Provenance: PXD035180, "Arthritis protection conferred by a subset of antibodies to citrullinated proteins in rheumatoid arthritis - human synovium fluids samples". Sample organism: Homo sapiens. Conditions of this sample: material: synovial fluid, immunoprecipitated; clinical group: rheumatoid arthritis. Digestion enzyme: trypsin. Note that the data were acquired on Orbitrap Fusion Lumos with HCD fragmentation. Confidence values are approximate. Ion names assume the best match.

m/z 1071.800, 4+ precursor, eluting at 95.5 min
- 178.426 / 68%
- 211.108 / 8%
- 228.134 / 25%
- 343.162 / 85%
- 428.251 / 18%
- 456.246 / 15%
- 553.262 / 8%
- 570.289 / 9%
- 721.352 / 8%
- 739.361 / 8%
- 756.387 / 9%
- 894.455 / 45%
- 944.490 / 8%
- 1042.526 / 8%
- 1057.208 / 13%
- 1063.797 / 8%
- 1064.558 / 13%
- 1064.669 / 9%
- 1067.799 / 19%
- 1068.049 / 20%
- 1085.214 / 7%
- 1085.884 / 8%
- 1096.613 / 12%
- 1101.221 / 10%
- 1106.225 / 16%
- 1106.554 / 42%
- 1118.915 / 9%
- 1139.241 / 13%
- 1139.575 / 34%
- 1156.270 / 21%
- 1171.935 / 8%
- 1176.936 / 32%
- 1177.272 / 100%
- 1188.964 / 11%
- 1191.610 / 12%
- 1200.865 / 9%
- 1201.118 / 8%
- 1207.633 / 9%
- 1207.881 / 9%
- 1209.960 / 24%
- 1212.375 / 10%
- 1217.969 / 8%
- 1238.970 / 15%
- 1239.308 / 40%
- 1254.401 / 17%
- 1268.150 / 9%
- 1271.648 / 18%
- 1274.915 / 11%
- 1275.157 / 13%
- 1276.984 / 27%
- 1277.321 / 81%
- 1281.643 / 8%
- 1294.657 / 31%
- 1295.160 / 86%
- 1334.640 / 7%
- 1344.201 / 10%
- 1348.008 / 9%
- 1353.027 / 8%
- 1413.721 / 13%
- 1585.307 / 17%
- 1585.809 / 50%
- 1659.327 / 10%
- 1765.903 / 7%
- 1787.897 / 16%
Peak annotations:
1096.613  y8
1787.897  y14
894.455  y14(2+)
1064.558  y17(2+)
1294.657  y21(2+)
1344.201  y22(2+)
1585.307  y26(2+)
1057.208  y26(3+)
1106.225  y27(3+)
1139.241  y28(3+)
1176.936  y29(3+)
1209.960  y30(3+)
1238.970  y31(3+)
1276.984  y32(3+)
1353.027  y34(3+)
228.134  b2
343.162  b3
456.246  b4
570.289  b5
756.387  b7
1585.809  y12-H2O
211.108  b2-NH3
553.262  b5-NH3
739.361  b7-NH3
1659.327  b29-H2O(2+)
428.251  a4
1106.554  y27(3+) 13C
1139.575  y28(3+) 13C
1177.272  y29(3+) 13C
1239.308  y31(3+) 13C
1277.321  y32(3+) 13C
1295.160  y21(2+) 13C
Best candidate: LNDLNSVLVM[Oxidation]PTFHVPFTDLQVPSC[Trioxidation]KLDFREIQIYK (confidence 0.35)
Observed mass: 4283.171 Da